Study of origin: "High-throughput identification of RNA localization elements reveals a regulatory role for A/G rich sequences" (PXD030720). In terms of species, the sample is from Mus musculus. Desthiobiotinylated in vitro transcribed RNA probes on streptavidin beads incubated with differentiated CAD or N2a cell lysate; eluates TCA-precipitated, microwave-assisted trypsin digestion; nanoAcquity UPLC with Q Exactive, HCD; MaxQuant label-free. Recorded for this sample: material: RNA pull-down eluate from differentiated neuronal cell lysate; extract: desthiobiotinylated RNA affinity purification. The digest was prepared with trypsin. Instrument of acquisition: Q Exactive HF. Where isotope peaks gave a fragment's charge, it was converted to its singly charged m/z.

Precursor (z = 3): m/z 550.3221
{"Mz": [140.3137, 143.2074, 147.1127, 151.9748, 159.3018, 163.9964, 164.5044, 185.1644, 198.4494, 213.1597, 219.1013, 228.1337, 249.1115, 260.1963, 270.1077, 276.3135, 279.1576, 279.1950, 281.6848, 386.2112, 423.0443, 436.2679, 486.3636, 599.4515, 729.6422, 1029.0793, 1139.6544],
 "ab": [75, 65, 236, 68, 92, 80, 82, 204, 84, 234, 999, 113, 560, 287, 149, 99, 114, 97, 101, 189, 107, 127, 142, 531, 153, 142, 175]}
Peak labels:
- y1+, 147.1127
- y2+, 260.1963
- y4+, 486.3636
- y5+, 599.4515
- b2+, 213.1597
- a2+, 185.1644
- int DGP, 270.1077
Best candidate: IVDGPDPENIILILK
Posterior probability: 0.90
Chemical formula: C76H129N17O23
Calculated monoisotopic mass: 1647.9447 Da
Precursor mass error: -0.2 ppm
From protein: DnaJ heat shock protein family (Hsp40) member C13 (Dnajc13, D4AFX7)
Protein's organism: Mus musculus
Precursor neutral mass: 1647.944 Da
Stretches of unproven order: I1-V2, D3-I10